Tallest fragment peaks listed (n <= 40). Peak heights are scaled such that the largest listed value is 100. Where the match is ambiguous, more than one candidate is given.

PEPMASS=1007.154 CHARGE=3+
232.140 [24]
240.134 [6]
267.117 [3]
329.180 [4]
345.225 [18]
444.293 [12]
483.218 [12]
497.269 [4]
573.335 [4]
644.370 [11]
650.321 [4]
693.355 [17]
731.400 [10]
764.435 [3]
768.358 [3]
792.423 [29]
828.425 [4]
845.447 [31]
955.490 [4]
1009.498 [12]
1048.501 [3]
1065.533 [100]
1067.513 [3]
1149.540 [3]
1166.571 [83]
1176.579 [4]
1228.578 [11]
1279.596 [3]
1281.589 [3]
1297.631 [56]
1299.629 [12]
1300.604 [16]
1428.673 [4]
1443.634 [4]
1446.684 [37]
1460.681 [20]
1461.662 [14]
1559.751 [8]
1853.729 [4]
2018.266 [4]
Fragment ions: y2 at 232.14 | y3 at 345.23 | y4 at 444.29 | y5 at 573.34 | y6 at 644.37 | y7 at 731.40 | y8 at 845.45 | y10 at 1065.53 | y11 at 1166.57 | y12 at 1297.63 | y13 at 1460.68 | b2 at 240.13 | b4 at 483.22 | b6 at 693.36 | b7 at 792.42 | b8 at 955.49 | b11 at 1228.58 | b12 at 1299.63 | b12^2 at 650.32 | b13 at 1446.68 | b14 at 1559.75 | y8-NH3 at 828.43 | y10-NH3 at 1048.50 | y11-NH3 at 1149.54 | y12-H2O at 1279.60 | y13-NH3 at 1443.63 | b9-NH3 at 1009.50 | b12-H2O at 1281.59 | b13-H2O at 1428.67
Likeliest peptide: [Gln->pyro-Glu]-QKDQPIVYASDAFLYMTGYNSAEVLGR (0.99)
PTMs: cyclisation to pyroglutamate on the N-terminus
Monoisotopic mass: 3018.4433 Da
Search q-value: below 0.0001
Protein: PAS domain-containing protein (SMACR_06136, A0A8S8ZFR1)
Residues whose order the peaks leave open: Q1-K2, D3-Q4, P5-I6, A9-D11, G18-Y19, G26-R27

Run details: organism=Sordaria macrospora. Protease used: trypsin.